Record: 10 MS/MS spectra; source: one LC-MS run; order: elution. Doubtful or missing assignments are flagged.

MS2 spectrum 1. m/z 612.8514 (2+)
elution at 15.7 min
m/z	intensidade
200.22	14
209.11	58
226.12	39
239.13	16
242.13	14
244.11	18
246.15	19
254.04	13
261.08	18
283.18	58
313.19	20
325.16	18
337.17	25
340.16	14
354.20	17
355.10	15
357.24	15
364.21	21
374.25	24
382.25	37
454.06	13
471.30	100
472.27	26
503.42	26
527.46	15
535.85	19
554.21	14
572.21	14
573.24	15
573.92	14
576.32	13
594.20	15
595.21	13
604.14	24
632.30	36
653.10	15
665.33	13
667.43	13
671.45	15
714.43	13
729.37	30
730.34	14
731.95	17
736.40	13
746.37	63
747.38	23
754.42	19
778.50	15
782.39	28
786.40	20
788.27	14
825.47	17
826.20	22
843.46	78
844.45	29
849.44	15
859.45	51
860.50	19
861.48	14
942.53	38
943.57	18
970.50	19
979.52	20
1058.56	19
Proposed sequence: PGKVGDVTPQVK [0.99]
Chemical formula: C54H93N15O17; Error: +0.7 ppm; Termini: one end was not made by the enzyme
Peak identities: 246.15 y2 | 283.18 b3 | 354.20 a4 | 357.24 y3-17 | 364.21 b4-18 | 374.25 y3 | 382.25 b4 | 471.30 y4 | 472.27 y4 M+1 | 535.85 y10^2+ | 554.21 b6 | 572.21 y5 | 604.14 precursor-18^2+ | 671.45 y6 | 736.40 b8-18 | 754.42 b8 | 786.40 y7 | 825.47 y8-18 | 843.46 y8 | 844.45 y8 M+1 | 942.53 y9 | 943.57 y9 M+1 | 979.52 b10

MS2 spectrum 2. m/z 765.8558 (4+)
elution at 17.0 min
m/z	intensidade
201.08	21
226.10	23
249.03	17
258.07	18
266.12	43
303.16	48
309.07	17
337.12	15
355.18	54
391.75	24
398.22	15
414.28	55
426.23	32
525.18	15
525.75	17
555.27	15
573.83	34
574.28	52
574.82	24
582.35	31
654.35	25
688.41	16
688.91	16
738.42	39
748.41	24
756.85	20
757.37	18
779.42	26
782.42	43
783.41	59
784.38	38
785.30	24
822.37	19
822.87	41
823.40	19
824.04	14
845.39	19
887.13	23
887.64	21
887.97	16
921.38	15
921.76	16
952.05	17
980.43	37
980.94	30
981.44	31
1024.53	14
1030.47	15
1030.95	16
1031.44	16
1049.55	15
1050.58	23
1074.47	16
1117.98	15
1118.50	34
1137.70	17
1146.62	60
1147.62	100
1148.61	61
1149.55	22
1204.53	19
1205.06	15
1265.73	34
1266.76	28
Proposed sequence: VAEPGAEATSSTGEESGSEHPPAVPMHN[+0.9840]KR [0.95]
Chemical formula: C126H198N38O49S; Error: +1.6 ppm
Peak identities: 303.16 y2 | 525.18 b6 | 525.75 y9^2+ | 555.27 y4 | 574.28 y10^2+ | 654.35 b7 | 779.42 y14^2+ or y22^3+ | 783.41 y6 | 784.38 y6 M+1 | 822.87 y15^2+ | 887.64 y16^2+ | 921.38 y27^3+ | 952.05 y17^2+ | 980.43 y18^2+ | 1030.95 y19^2+ | 1050.58 y9 | 1074.47 y20^2+ | 1118.50 y21^2+ | 1147.62 y10 | 1148.61 y10 M+1 | 1204.53 y23^2+

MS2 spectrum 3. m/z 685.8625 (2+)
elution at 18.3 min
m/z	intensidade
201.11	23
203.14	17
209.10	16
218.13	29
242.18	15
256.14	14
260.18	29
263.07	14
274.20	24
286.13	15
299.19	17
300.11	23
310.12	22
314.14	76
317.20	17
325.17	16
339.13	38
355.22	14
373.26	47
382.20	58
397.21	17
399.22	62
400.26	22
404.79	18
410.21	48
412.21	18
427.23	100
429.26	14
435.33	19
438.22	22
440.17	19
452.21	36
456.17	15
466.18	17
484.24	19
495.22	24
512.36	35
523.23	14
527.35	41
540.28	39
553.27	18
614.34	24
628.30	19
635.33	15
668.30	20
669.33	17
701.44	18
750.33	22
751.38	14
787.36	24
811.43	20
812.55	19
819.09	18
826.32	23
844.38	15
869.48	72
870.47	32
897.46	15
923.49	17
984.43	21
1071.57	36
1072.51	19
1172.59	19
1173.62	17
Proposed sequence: TPTSS[+27.9949]PASSPLVAK [0.60] or TPTS[+27.9949]SPASSPLVAK [0.25] or another sequence or form [0.15]
Localization is not certain.
Peak identities (best match): 201.11 y2-17 | 218.13 y2 | 299.19 y3-18 | 300.11 b3 | 317.20 y3 | 412.21 y4-18 | 435.33 y9^2+ | 527.35 y5 | 614.34 y6 | 635.33 y13^2+ | 701.44 y7 | 826.32 b9-18 | 844.38 b9 | 869.48 y9 | 870.47 y9 M+1 | 923.49 b10-18 | 984.43 y10 | 1071.57 y11 | 1072.51 y11 M+1 | 1172.59 y12 | 1173.62 y12 M+1

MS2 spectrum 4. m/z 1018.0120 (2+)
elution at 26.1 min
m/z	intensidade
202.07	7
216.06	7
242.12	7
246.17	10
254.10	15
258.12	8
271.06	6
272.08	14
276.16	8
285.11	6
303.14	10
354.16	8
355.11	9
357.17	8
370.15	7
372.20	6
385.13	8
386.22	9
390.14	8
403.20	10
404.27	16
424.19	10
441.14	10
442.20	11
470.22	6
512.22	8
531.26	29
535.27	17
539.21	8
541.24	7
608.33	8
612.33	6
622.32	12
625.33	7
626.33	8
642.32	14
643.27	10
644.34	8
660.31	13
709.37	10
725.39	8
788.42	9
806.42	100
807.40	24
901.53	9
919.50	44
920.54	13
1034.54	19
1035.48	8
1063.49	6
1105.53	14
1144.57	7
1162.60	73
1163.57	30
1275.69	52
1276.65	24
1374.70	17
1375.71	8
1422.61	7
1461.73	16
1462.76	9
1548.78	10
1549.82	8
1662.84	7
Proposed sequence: VNDLVGTSM[+15.9949]TVLQEQQQK selected as M+1 [0.90]
Chemical formula: C84H144N24O32S
Peak identities: 258.12 y2-17 | 385.13 y3-18 | 386.22 y3-17 | 403.20 y3 | 424.19 b4-18 | 442.20 b4 | 531.26 y4 | 541.24 b5 | 642.32 y5-18 | 660.31 y5 | 788.42 y6 | 901.53 y7 | 1034.54 b10 | 1035.48 b10 M+1 | 1105.53 a11 | 1374.70 b13 | 1375.71 b13 M+1

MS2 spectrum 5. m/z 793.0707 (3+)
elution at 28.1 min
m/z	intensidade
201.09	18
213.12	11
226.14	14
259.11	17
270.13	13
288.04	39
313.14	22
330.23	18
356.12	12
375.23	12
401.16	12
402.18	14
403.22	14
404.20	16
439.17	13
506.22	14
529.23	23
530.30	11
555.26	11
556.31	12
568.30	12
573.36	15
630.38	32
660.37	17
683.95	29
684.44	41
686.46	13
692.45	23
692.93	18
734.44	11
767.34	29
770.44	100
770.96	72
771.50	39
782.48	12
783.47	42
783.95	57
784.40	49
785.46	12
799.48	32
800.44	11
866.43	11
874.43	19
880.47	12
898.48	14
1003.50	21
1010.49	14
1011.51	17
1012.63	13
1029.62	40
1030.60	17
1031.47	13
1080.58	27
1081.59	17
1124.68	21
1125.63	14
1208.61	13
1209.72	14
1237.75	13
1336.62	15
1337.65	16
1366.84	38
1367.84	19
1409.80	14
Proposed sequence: [+27.9949]-MQLDNPSKVQQAELHTGSLPR [0.85] or another sequence or form [0.15]
Chemical formula: C100H165N31O34S; Error: +2.0 ppm
Peak identities: 270.13 b2-18 | 288.04 b2 | 401.16 b3 | 529.23 y5 | 630.38 y6 | 767.34 y7 | 782.48 y14^2+ | 874.43 b15^2+ or y16^2+ | 880.47 y8 | 1080.58 y10 | 1081.59 y10 M+1 | 1208.61 y11 | 1336.62 y12 | 1337.65 y12 M+1

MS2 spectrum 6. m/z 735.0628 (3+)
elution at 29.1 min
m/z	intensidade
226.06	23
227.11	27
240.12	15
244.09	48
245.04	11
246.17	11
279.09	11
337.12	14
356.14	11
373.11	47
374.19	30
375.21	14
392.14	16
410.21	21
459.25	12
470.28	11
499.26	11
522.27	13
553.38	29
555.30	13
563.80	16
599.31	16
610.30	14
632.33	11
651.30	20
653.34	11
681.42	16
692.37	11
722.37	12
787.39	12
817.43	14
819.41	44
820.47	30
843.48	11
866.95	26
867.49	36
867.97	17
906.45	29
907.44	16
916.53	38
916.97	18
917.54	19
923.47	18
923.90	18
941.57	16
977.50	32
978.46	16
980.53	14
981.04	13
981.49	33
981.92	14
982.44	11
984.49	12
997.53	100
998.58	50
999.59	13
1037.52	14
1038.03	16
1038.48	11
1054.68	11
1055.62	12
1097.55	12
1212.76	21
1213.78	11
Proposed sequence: KLDLHRDFTVASPAEFVTR selected as M+1 [0.99]
Chemical formula: C99H156N28O29
Peak identities: 410.21 y7^2+ | 470.28 b4 | 522.27 y4 | 563.80 b9^2+ | 651.30 y5 | 692.37 b12^2+ or y18^3+ | 722.37 y6 | 819.41 y7 | 820.47 y7 M+1 | 866.95 y15^2+ | 906.45 y8 | 907.44 y8 M+1 | 923.47 y16^2+ | 977.50 y9 | 978.46 y9 M+1 | 981.49 y17^2+ | 997.53 a8 | 1038.03 y18^2+

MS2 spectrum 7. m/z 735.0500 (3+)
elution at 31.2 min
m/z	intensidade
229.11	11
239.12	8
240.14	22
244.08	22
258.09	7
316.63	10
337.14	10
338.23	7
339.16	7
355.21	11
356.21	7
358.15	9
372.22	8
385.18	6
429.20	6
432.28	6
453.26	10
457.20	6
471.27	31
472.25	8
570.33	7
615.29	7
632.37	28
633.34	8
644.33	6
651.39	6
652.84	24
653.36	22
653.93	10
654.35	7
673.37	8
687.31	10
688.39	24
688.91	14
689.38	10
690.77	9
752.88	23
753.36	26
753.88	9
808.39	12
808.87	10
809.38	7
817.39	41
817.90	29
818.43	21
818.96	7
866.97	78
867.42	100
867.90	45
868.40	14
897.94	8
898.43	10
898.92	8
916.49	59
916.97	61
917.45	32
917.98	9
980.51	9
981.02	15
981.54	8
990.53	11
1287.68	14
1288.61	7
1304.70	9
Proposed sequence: N[+0.9840]QKVVEEAPSIFLDAETRR [0.70] or NQ[+0.9840]KVVEEAPSIFLDAETRR [0.30]
Localization is not certain.
Peak identities (best match): 244.08 b2 | 316.63 y5^2+ | 355.21 b3-17 | 372.22 b3 | 432.28 y3 | 453.26 b4-18 | 471.27 b4 | 472.25 b4 M+1 | 570.33 b5 | 615.29 y5-17 | 632.37 y5 | 633.34 y5 M+1 | 652.84 y11^2+ | 688.39 y12^2+ | 753.36 y13^2+ | 817.39 y14^2+ | 867.42 y15^2+ | 916.97 y16^2+ | 981.02 y17^2+ | 990.53 y8-17 | 1287.68 y11-17 | 1288.61 y11-17 M+1 | 1304.70 y11

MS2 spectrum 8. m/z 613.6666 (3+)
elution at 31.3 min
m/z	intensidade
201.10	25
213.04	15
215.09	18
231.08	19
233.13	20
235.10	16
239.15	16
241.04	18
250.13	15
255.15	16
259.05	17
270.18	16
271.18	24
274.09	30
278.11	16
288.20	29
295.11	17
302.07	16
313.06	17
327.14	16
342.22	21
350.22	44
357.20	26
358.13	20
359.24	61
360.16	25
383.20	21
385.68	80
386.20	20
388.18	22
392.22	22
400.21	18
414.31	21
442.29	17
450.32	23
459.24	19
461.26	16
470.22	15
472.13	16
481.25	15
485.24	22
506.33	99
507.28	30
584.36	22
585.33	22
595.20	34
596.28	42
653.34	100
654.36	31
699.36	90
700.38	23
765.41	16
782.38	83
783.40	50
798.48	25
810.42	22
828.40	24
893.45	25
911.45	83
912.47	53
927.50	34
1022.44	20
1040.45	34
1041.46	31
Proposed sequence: SLRKVDVEEEFFALR selected as M+1 [0.99]
Chemical formula: C83H132N22O25
Peak identities: 201.10 b2 | 270.18 y2-18 | 271.18 y2-17 | 288.20 y2 | 327.14 y5^2+ | 342.22 y3-17 | 350.22 b6^2+ | 357.20 b3 | 359.24 y3 | 400.21 b7^2+ | 485.24 b4 | 506.33 y4 | 507.28 y4 M+1 | 584.36 b5 | 653.34 y5 | 654.36 y5 M+1 | 699.36 b6 | 700.38 b6 M+1 | 765.41 y6-17 | 782.38 y6 | 783.40 y6 M+1 | 798.48 b7 | 893.45 y7-18 | 911.45 y7 | 912.47 y7 M+1 | 927.50 b8 | 1040.45 y8

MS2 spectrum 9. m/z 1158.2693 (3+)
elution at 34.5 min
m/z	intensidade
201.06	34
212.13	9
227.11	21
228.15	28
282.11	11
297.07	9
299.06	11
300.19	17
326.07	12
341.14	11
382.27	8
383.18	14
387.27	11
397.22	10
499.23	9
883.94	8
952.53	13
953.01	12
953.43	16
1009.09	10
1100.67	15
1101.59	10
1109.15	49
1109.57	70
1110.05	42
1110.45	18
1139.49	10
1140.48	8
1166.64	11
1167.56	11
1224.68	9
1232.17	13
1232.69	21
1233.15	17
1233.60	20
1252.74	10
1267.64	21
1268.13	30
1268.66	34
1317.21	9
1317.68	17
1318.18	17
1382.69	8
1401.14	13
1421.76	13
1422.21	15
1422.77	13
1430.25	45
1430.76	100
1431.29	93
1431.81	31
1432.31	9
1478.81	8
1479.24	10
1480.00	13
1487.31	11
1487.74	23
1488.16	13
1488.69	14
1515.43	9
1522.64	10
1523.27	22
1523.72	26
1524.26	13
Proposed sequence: SLVQANPEVAMDSIIHMTQHISPTQRAEVIR selected as M+1 [0.95]
Chemical formula: C148H247N45O47S2
Peak identities: 201.06 b2 | 282.11 b3-18 | 300.19 b3 | 387.27 y3 | 499.23 b5 | 883.94 y15^2+ | 952.53 y16^2+ | 1009.09 y17^2+ | 1109.57 y19^2+ | 1166.64 y20^2+ | 1232.17 y21^2+ | 1252.74 y11-17 | 1268.13 y22^2+ | 1317.68 y23^2+ | 1430.25 y25^2+ | 1487.74 y26^2+ | 1523.27 y27^2+

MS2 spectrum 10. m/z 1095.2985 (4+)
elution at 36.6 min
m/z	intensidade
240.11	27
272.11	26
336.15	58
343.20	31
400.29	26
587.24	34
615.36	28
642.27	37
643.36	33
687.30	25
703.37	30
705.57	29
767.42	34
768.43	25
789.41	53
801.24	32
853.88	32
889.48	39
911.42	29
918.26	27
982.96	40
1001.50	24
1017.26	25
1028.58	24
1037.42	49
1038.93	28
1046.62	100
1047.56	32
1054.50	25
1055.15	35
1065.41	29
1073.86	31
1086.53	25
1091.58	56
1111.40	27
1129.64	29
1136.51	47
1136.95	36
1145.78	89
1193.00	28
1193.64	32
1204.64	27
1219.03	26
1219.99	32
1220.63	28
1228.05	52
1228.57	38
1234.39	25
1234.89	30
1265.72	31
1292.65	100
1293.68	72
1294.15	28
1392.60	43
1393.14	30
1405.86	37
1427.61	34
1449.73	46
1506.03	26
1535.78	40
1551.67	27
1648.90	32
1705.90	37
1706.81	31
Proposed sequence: VVHSYEELEENYTRAYSEALAAFGN[+0.9840]GALFVEKFIEKPR [0.55] or VVHSYEELEEN[+0.9840]YTRAYSEALAAFGNGALFVEKFIEKPR [0.20] or another sequence or form [0.25]
Localization is not certain.
Peak identities (best match): 272.11 y2 | 336.15 b3 | 400.29 y3 | 642.27 y5 | 687.30 a6 | 703.37 y19^3+ or y11^2+ | 767.42 y13^2+ | 789.41 y6 | 1017.26 y27^3+ | 1028.58 y8-18 | 1046.62 y8 | 1047.56 y8 M+1 | 1054.50 y19^2+ | 1086.53 b9 | 1136.51 b19^2+ | 1145.78 y9 | 1193.00 b20^2+ | 1219.03 b21-18^2+ | 1228.05 b21^2+ | 1292.65 y10 | 1293.68 y10 M+1 | 1393.14 y25^2+ | 1405.86 y11 | 1648.90 y14 | 1705.90 y15 | 1706.81 y15 M+1

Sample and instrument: organism=Homo sapiens. Conditions of this sample: strain: HEK293A; material: cells; genotype: co-transfected NTD-RRP1B and CTD-PP1g split TurboID; treatment: biotin labeling; time: 4 h biotin labeling; extract: streptavidin affinity purification, on-bead digestion. The peptides result from digestion with trypsin. These are HCD spectra acquired on LTQ Orbitrap. Expect fragment mass errors of up to 0.5 m/z.